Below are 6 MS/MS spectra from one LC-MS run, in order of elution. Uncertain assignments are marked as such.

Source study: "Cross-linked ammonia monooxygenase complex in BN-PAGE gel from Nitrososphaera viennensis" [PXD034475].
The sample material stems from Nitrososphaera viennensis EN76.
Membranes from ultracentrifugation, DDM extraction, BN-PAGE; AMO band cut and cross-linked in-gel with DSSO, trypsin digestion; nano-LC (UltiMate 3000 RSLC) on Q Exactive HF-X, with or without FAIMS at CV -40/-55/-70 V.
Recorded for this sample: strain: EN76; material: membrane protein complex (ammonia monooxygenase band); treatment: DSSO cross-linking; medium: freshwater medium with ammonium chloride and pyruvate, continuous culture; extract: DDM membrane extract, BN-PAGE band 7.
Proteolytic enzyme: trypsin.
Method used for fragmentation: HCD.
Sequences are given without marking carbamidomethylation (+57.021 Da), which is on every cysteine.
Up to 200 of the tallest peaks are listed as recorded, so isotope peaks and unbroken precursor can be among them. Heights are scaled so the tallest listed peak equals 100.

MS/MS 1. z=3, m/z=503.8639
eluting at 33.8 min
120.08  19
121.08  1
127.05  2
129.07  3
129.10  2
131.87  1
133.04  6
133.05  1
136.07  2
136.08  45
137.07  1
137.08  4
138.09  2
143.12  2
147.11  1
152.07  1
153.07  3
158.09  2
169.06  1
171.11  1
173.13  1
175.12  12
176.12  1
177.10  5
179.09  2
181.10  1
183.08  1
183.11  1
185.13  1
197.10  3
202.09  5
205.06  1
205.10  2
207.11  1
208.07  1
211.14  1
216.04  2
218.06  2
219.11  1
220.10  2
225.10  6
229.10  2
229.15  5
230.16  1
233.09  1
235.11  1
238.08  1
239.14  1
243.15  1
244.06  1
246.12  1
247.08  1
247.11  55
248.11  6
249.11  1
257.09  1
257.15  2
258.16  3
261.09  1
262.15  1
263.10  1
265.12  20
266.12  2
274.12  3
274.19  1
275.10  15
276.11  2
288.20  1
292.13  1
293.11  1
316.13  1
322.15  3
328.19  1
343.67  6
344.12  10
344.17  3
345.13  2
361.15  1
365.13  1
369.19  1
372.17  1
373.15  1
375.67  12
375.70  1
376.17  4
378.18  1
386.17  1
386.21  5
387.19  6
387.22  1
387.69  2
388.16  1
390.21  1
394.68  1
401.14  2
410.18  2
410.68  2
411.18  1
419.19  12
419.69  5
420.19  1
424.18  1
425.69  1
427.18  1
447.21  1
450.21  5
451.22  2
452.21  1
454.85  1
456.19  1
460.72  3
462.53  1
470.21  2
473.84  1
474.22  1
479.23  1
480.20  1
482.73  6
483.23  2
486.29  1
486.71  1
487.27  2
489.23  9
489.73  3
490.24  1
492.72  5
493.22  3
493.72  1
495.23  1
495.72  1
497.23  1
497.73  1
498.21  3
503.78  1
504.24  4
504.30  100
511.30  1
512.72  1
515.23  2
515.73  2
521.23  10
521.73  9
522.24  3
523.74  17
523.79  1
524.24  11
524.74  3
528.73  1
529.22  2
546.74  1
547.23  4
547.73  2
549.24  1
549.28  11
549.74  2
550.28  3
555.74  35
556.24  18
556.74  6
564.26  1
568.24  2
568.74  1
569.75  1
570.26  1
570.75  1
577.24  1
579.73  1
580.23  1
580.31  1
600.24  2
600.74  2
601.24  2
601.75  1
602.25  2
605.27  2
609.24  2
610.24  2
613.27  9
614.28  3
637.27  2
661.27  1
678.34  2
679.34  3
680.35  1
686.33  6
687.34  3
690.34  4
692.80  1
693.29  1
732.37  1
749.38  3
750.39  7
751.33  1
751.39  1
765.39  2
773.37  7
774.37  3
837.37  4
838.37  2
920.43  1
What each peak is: -
First choice: no reliable match

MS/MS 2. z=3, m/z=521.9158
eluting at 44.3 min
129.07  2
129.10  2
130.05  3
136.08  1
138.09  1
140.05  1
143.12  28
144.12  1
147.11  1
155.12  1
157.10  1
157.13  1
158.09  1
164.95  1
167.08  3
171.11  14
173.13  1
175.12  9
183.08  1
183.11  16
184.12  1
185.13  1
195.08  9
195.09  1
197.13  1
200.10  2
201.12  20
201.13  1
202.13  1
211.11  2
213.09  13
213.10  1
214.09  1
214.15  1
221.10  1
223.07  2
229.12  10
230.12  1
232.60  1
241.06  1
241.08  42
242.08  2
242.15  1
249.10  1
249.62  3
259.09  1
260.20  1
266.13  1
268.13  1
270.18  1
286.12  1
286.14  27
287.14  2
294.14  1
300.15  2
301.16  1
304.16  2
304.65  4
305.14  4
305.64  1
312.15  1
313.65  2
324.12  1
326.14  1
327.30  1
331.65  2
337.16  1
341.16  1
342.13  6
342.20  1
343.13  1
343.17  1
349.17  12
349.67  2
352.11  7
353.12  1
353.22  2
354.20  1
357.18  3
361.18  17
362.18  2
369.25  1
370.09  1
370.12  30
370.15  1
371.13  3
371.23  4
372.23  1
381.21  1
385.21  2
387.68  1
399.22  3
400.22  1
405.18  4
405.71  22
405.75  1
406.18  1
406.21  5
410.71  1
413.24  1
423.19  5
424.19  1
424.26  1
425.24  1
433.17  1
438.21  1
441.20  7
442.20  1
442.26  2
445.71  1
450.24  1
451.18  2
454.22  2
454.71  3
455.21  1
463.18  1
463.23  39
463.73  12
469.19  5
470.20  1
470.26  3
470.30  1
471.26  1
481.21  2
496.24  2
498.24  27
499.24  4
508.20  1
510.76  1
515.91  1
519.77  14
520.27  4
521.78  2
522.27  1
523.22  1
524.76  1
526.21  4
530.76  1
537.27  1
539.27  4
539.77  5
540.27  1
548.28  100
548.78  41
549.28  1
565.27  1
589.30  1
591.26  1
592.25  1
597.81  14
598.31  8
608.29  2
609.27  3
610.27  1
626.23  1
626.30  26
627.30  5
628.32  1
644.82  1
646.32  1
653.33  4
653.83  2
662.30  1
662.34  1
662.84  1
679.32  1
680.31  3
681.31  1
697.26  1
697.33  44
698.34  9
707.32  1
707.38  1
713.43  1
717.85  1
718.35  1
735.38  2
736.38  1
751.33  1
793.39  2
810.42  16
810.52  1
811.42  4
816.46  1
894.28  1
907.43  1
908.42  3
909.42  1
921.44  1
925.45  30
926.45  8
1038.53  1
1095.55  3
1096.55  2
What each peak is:
* 129.10 = int. VG-CO
* 143.12 = int. GL-CO
* 144.12 = int. GL-CO M+1
* 157.10 = int. VG
* 157.13 = int. LA-CO
* 158.09 = y1-NH3
* 171.11 = int. GL
* 175.12 = y1
* 185.13 = int. LA
* 195.09 = int. HG
* 200.10 = int. AQ
* 201.12 = int. EV-CO
* 202.13 = int. EV-CO M+1
* 211.11 = int. EV-H2O
* 213.09 = a2
* 214.09 = a2 M+1
* 223.07 = b2-H2O
* 229.12 = int. EV
* 230.12 = int. EV M+1
* 241.08 = b2
* 242.08 = b2 M+1
* 249.62 = y4++
* 266.13 = int. QH
* 268.13 = int. EVG-H2O
* 270.18 = int. VGL
* 286.14 = int. EVG
* 287.14 = int. EVG M+1
* 300.15 = int. DLA
* 301.16 = int. DLA M+1
* 304.16 = y2
* 304.65 = y5-H2O++
* 305.14 = y5-NH3++
* 305.64 = y5-NH3++ M+1
* 313.65 = y5++
* 337.16 = int. AQH
* 342.13 = a3
* 342.20 = int. LDL
* 343.13 = a3 M+1
* 343.17 = y3-H2O
* 349.17 = y6++
* 349.67 = y6++ M+1
* 352.11 = b3-H2O
* 353.12 = b3-H2O M+1
* 361.18 = y3
* 362.18 = y3 M+1
* 370.12 = b3
* 371.13 = b3 M+1
* 385.21 = int. VGLD
* 399.22 = int. EVGL
* 400.22 = int. EVGL M+1
* 405.71 = y7++
* 406.21 = y7++ M+1
* 413.24 = int. LDLA
* 441.20 = a4
* 442.20 = a4 M+1
* 451.18 = b4-H2O
* 454.22 = y8-H2O++
* 454.71 = y8-NH3++
* 455.21 = y8-NH3++ M+1
* 463.23 = y8++
* 463.73 = y8++ M+1
* 469.19 = b4
* 470.20 = b4 M+1
* 481.21 = y4-NH3
* 498.24 = y4
* 499.24 = y4 M+1
* 508.20 = b5-H2O
* 510.76 = y9-H2O++
* 515.91 = p-H2O+++
* 519.77 = y9++
* 520.27 = y9++ M+1
* 526.21 = b5
* 539.27 = y10-H2O++
* 539.77 = y10-NH3++
* 540.27 = y10-NH3++ M+1
* 548.28 = y10++
* 548.78 = y10++ M+1
* 549.28 = y10++ M+2
* 589.30 = y11-NH3++
* 597.81 = y11++
* 598.31 = y11++ M+1
* 608.29 = y5-H2O
* 609.27 = y5-NH3
* 610.27 = y5-NH3 M+1
* 626.30 = y5
* 627.30 = y5 M+1
* 653.33 = y12-H2O++
* 653.83 = y12-H2O++ M+1
* 662.34 = y12++
* 662.84 = y12++ M+1
* 679.32 = y6-H2O
* 680.31 = y6-NH3
* 681.31 = y6-NH3 M+1
* 697.33 = y6
* 698.34 = y6 M+1
* 717.85 = y13++
* 718.35 = y13++ M+1
* 793.39 = y7-NH3
* 810.42 = y7
* 811.42 = y7 M+1
* 907.43 = y8-H2O
* 908.42 = y8-NH3
* 909.42 = y8-NH3 M+1
* 925.45 = y8
* 926.45 = y8 M+1
* 1038.53 = y9
* 1095.55 = y10
* 1096.55 = y10 M+1
First choice: EE[Dehydrated]EVGLDLAQHGER 45%; E[Dehydrated]EEVGLDLAQHGER 25%; EEE[Dehydrated]VGLDLAQHGER 20%

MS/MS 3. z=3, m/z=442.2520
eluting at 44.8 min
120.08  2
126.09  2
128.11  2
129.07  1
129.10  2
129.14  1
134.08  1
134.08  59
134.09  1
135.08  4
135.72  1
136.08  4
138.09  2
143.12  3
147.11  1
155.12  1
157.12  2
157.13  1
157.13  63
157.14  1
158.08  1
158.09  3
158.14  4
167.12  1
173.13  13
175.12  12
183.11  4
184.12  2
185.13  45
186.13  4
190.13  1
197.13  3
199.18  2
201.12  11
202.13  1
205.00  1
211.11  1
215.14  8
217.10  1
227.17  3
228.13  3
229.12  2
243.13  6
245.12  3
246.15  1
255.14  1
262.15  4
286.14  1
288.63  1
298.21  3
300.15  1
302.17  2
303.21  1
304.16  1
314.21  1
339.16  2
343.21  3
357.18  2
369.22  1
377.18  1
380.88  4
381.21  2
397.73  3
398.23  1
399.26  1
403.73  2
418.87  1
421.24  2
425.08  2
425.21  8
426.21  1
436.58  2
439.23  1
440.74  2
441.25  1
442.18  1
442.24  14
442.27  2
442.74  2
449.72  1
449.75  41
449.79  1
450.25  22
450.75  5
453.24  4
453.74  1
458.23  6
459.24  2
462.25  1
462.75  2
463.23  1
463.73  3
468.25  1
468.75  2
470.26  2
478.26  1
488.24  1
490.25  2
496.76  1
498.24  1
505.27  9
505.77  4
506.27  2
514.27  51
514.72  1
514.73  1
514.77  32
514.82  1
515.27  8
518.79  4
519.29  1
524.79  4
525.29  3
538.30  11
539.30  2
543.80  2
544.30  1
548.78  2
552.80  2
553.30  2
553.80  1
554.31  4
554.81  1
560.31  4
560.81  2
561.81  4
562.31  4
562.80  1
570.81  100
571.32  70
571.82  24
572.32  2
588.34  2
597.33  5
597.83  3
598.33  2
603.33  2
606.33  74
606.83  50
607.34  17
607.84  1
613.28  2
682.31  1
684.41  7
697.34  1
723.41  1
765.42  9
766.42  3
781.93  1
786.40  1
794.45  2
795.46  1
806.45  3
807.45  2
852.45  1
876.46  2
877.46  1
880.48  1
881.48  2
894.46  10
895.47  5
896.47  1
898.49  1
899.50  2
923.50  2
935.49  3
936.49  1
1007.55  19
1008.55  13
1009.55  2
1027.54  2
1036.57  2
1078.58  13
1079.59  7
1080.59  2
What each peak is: -
First choice: unassigned

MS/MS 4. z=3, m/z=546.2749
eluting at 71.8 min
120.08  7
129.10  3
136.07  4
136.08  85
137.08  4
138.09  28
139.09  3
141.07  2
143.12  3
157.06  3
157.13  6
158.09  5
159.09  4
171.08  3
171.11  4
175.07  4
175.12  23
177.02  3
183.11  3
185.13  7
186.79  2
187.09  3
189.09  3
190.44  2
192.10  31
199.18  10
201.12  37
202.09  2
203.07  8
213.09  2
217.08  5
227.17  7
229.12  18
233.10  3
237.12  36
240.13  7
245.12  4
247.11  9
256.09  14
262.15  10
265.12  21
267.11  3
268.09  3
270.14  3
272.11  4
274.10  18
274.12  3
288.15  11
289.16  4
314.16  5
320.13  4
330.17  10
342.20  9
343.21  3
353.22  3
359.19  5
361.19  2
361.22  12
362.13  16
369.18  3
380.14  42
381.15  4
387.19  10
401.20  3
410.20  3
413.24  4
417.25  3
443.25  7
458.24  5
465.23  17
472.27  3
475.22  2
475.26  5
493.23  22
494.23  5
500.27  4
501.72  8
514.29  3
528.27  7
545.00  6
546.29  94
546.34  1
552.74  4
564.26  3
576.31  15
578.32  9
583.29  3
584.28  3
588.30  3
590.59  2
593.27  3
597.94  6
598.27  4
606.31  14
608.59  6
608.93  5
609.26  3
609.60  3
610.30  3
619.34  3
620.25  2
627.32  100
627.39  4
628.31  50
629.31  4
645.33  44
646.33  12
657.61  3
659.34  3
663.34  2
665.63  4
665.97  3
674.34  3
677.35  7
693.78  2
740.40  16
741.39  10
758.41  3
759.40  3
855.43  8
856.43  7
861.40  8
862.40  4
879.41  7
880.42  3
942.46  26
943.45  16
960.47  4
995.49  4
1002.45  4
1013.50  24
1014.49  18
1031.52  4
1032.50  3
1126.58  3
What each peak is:
* 136.08 = immonium Y
* 137.08 = immonium Y M+1
* 157.13 = int. IA-CO
* 158.09 = y1-NH3
* 171.08 = int. S[Dehydrated]T
* 175.07 = int. SD-CO
* 175.12 = y1
* 183.11 = int. IS[Dehydrated]
* 185.13 = int. IA
* 189.09 = int. TD-CO
* 199.18 = int. LI-CO
* 201.12 = int. DL-CO
* 203.07 = int. SD
* 217.08 = int. TD
* 227.17 = int. LI
* 229.12 = int. DL
* 237.12 = a2
* 245.12 = y2-NH3
* 247.11 = b2-H2O
* 256.09 = int. ASD-H2O
* 262.15 = y2
* 265.12 = b2
* 274.10 = int. ASD
* 314.16 = y6-H2O++
* 330.17 = int. TDL
* 342.20 = int. DLI
* 343.21 = y3-H2O
* 361.22 = y3
* 362.13 = b3-H2O
* 380.14 = b3
* 381.15 = b3 M+1
* 387.19 = int. IASD
* 413.24 = int. DLIA
* 443.25 = int. TDLI
* 458.24 = y4-NH3
* 465.23 = a4
* 475.22 = b4-H2O
* 475.26 = y4
* 493.23 = b4
* 494.23 = b4 M+1
* 576.31 = y5
* 578.32 = a5
* 588.30 = b5-H2O
* 606.31 = b5
* 627.32 = y6-H2O
* 628.31 = y6-NH3
* 629.31 = y6-NH3 M+1
* 645.33 = y6
* 646.33 = y6 M+1
* 659.34 = b6-H2O
* 677.35 = b6
* 740.40 = y7-H2O
* 758.41 = y7
* 855.43 = y8-H2O
* 861.40 = b8-H2O
* 862.40 = b8-H2O M+1
* 879.41 = b8
* 942.46 = y9-H2O
* 943.45 = y9-NH3
* 960.47 = y9
* 1013.50 = y10-H2O
* 1126.58 = y11-H2O
First choice: YTDLIASDIS[Dehydrated]TNVSR 90%
Calculated mass: 1635.8104 Da; Cleavages seen: 12 of 14

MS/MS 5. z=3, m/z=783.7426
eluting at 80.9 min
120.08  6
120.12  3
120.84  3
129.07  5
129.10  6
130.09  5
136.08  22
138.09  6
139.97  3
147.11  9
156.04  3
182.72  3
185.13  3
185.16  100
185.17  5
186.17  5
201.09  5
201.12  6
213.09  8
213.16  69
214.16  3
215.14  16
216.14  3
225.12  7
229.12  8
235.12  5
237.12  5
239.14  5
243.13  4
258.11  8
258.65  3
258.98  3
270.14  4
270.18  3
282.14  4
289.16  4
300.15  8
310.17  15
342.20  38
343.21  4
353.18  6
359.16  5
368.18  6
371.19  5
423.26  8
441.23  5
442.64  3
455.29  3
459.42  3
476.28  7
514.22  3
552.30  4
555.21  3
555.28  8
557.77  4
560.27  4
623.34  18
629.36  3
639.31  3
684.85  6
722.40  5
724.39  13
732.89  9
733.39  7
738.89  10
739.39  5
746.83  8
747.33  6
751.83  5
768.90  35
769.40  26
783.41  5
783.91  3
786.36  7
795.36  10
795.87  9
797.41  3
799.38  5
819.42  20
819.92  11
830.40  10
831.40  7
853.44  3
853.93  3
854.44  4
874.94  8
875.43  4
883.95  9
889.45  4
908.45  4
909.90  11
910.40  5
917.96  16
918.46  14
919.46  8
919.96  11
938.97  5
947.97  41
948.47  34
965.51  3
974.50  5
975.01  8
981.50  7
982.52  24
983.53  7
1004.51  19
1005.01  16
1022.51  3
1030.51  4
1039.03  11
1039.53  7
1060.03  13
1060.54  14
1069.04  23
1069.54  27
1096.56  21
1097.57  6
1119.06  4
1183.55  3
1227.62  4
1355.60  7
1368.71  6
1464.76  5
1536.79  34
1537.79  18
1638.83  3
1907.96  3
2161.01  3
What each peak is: -
First choice: no confident match

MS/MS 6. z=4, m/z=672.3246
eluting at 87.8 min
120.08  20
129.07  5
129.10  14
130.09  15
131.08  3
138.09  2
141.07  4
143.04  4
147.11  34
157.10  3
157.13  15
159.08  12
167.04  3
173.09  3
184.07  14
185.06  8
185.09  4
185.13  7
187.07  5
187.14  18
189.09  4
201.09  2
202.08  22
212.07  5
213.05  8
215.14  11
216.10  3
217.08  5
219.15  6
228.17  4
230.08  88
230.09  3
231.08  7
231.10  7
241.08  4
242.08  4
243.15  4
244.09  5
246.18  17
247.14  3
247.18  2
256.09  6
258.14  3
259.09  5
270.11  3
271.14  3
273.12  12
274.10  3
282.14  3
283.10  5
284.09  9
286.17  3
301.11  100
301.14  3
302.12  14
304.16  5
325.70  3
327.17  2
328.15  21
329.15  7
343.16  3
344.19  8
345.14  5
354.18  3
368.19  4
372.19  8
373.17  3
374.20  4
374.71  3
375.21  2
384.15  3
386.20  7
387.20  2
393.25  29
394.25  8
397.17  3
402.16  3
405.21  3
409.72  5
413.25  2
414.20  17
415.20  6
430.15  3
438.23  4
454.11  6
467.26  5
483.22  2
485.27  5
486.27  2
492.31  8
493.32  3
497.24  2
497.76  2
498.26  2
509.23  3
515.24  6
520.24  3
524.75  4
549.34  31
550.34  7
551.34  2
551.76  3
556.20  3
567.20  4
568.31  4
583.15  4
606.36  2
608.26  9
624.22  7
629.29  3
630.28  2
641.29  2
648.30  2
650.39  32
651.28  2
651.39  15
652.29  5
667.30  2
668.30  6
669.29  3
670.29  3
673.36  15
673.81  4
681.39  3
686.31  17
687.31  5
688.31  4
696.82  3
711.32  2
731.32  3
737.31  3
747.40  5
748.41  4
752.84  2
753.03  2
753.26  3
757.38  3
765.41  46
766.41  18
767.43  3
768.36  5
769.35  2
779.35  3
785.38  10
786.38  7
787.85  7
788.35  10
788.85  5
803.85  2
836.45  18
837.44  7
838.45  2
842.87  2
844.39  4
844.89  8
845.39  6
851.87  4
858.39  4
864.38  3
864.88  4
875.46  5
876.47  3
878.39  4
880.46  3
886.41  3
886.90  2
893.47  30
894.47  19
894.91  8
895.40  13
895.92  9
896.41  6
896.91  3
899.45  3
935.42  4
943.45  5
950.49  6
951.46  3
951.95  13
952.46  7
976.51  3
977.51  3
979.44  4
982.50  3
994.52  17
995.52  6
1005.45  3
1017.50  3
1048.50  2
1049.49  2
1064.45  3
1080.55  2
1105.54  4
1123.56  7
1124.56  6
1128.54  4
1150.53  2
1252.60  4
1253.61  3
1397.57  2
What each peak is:
* 120.08 = immonium F
* 129.07 = int. GA
* 129.10 = y1-H2O
* 130.09 = y1-NH3
* 131.08 = int. TG-CO
* 141.07 = int. TG-H2O
* 147.11 = y1
* 157.10 = int. GV
* 157.13 = int. AI-CO
* 159.08 = int. TG
* 173.09 = int. AE-CO
* 185.13 = int. AI
* 187.07 = int. DA
* 187.14 = int. IT-CO
* 189.09 = int. DT-CO
* 201.09 = int. AE
* 202.08 = a2
* 212.07 = b2-H2O
* 213.05 = b2-NH3
* 215.14 = int. IT
* 216.10 = int. TGG
* 217.08 = int. DT
* 219.15 = int. VF-CO
* 228.17 = y2-H2O
* 230.08 = b2
* 231.08 = b2 M+1
* 231.10 = int. ET
* 241.08 = int. EE-H2O
* 244.09 = int. GAD
* 246.18 = y2
* 247.14 = int. VF
* 247.18 = y2 M+1
* 256.09 = int. DTG-H2O
* 258.14 = int. TGV
* 259.09 = int. EE
* 271.14 = int. GGGV
* 273.12 = a3
* 274.10 = int. DTG
* 283.10 = b3-H2O
* 284.09 = b3-NH3
* 286.17 = int. AIT
* 301.11 = b3
* 302.12 = b3 M+1
* 304.16 = int. GVF
* 325.70 = y6++
* 345.14 = int. TGAD
* 373.17 = int. DTGV
* 374.20 = y7-H2O++
* 374.71 = y7-H2O++ M+1
* 375.21 = y7-H2O++ M+2
* 386.20 = a4
* 387.20 = a4 M+1
* 393.25 = y3
* 394.25 = y3 M+1
* 397.17 = b4-NH3
* 405.21 = int. TGVF
* 409.72 = y8-H2O++
* 414.20 = b4
* 415.20 = b4 M+1
* 438.23 = y9-H2O++
* 492.31 = y4
* 493.32 = y4 M+1
* 497.24 = b5-H2O
* 497.76 = y10++
* 498.26 = y10++ M+1
* 515.24 = b5
* 549.34 = y5
* 550.34 = y5 M+1
* 551.34 = y5 M+2
* 629.29 = b7
* 650.39 = y6
* 651.39 = y6 M+1
* 668.30 = b8-H2O
* 669.29 = b8-NH3
* 686.31 = b8
* 687.31 = b8 M+1
* 747.40 = y7-H2O
* 748.41 = y7-H2O M+1
* 757.38 = a9
* 765.41 = y7
* 766.41 = y7 M+1
* 768.36 = b9-NH3
* 785.38 = b9
* 786.38 = b9 M+1
* 787.85 = y15++
* 788.35 = y15++ M+1
* 788.85 = y15++ M+2
* 836.45 = y8
* 844.39 = y16++
* 875.46 = y9-H2O
* 876.47 = y9-H2O M+1
* 880.46 = b10-H2O
* 893.47 = y9
* 894.47 = y9 M+1
* 894.91 = y17++
* 951.46 = y18++
* 976.51 = y10-H2O
* 977.51 = y10-H2O M+1
* 994.52 = y10
* 995.52 = y10 M+1
* 1049.49 = y21-NH3++
* 1105.54 = y11-H2O
* 1123.56 = y11
* 1124.56 = y11 M+1
* 1128.54 = y23-NH3++
* 1252.60 = y12
* 1253.61 = y12 M+1
First choice: NDAITGGGVLTINDAEETGADTGVFVK, carrying a sodium ion in place of a proton (+21.982 Da) at an undetermined site 90%